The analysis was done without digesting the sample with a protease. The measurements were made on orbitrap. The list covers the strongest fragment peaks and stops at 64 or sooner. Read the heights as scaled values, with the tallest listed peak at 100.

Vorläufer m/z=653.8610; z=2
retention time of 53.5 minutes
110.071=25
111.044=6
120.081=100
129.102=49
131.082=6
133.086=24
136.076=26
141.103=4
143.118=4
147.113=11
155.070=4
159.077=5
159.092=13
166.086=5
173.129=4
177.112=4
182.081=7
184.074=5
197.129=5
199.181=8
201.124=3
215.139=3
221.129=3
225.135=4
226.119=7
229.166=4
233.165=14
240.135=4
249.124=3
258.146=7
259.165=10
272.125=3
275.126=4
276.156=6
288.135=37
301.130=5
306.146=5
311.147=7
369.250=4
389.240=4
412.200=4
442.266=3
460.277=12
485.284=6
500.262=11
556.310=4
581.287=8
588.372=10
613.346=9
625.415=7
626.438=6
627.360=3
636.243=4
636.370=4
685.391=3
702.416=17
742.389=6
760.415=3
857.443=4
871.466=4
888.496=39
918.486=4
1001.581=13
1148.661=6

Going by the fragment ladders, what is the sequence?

The precursor ion at m/z 653.8610 carries charge 2+, so its neutral mass is 1305.707 Da.

y series, C-terminal end first, starting from the mass of water plus a proton (19.018):
y1 147.113: +128.095 = K
y2 276.156: +129.043 = E
y3 389.240: +113.084 = L/I
y4 460.277: +71.037 = A
y5 588.372: +128.095 = K
y6 702.416: +114.044 = N
y7 888.496: +186.080 = W
y8 1001.581: +113.085 = L/I
MH+ exceeds the last y ion by 305.13, corresponding to an unassigned stretch

Reading from the N-terminal end, the b series starts at a proton (1.007):
b2 159.077: +158.070 = tentatively A + S, or G + T, order unknown
b3 306.146: +147.069 = F
b(n) 918.486: +612.340 = an unassigned stretch
From: last b ion; to: whole peptide (MH+ - H2O); difference: 370.22 = an unassigned stretch

Combined: [158.070]FLWNKALEK. These steps give only the mass of each gap. Leu and Ile weigh the same, so both are written L.

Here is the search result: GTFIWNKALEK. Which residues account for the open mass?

158.070 Da is GT, whose residues add up to 158.069.
Peptide mass: 1305.708 Da (calculated).

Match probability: 99%
Assigned peaks: 120.081 [F immonium] | 129.102 [y1-H2O] | 131.082 [a2] | 147.113 [y1] | 159.077 [b2] | 159.092 [W immonium] | 221.129 [internal-TF-CO] | 249.124 [internal-TF] | 258.146 [y2-H2O] | 276.156 [y2] | 288.135 [b3-H2O] | 301.130 [internal-WN] | 306.146 [b3] | 389.240 [y3] | 442.266 [y4-H2O] | 460.277 [y4] | 500.262 [internal-WNKA] | 588.372 [y5] | 685.391 [y6-NH3] | 702.416 [y6] | 871.466 [y7-NH3] | 888.496 [y7] | 918.486 [b8] | 1001.581 [y8]